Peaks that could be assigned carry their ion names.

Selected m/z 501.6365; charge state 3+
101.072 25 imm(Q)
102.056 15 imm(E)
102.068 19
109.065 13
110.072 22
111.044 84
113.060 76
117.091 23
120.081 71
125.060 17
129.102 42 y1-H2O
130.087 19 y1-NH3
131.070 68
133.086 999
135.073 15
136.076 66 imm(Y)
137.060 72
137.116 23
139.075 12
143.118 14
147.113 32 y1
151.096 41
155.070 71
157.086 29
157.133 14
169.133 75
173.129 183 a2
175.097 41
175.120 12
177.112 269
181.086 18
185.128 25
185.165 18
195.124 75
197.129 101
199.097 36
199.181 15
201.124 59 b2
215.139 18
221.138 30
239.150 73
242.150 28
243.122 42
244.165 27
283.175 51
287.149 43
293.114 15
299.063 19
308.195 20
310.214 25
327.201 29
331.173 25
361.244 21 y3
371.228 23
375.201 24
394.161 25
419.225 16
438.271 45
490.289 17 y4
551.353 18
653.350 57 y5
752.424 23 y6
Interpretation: SIPVIQIVYETLK (probable)
Elemental formula: C71H119N15O20; Precursor mass error: +8.0 ppm; Protein's organism: Homo sapiens; Observed mass: 1501.888 Da

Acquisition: The origin of the sample is Homo sapiens. The sample: material: breast tumour tissue (FFPE) spiked with super-SILAC mix. Fragmentation type: HCD.